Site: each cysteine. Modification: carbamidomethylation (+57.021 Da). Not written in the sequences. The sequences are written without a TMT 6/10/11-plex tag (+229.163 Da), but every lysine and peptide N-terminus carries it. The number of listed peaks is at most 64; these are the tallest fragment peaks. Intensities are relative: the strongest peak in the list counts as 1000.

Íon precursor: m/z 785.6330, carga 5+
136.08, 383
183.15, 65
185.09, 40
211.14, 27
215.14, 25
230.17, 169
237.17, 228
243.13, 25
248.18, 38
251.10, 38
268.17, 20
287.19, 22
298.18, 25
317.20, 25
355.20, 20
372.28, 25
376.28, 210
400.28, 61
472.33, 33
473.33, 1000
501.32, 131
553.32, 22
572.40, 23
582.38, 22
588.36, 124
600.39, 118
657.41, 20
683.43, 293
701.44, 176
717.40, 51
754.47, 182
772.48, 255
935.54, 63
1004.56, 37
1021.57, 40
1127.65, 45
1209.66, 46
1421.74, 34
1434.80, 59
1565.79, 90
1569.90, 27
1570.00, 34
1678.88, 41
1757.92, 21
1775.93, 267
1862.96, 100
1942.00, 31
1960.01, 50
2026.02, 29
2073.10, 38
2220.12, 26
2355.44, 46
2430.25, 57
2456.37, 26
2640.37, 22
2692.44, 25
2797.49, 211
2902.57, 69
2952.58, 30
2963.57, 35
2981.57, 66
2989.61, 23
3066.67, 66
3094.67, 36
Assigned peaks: 376.28 = y1, 473.33 = y2, 237.17 = y2++, 588.36 = y3, 717.40 = y4, 1127.65 = y8, 2692.44 = y20, 2902.57 = y22, 2989.61 = y23, 287.19 = b1, 400.28 = b2, 501.32 = b3, 600.39 = b4, 701.44 = b5, 772.48 = b6, 935.54 = b7, 2456.37 = b19, 2797.49 = b22, 2981.57 = b24, 3094.67 = b25, 582.38 = b4-H2O, 683.43 = b5-H2O, 754.47 = b6-H2O, 1004.56 = b8-H2O, 2963.57 = b24-H2O, 372.28 = a2, 572.40 = a4, 3066.67 = a25, 183.15 = internal-PL-CO, 185.09 = internal-SP, 211.14 = internal-PL, 215.14 = internal-IT, 243.13 = internal-LE, 251.10 = internal-YS, 268.17 = internal-PLG, 298.18 = internal-SPL, 355.20 = internal-SPLG, 136.08 = imm Y, 230.17 = intact tag
Assignment: GITVTAYSPLGSPDRPWAKPEDPSLLEDPK (almost certain)
Elemental formula: C170[13C]12H286N39[15N]3O53 | Residues whose order the peaks leave open: P9-L10, G11-K19, P20-D22, P23-S24

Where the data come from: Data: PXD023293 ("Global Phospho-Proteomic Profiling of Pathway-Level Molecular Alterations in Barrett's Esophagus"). Origin (species): Homo sapiens. Proteins were subjected to digestion with trypsin. Acquisition was done on Q Exactive HF-X. Multiply charged fragments may be listed at their singly charged m/z, since the data were charge-deconvoluted.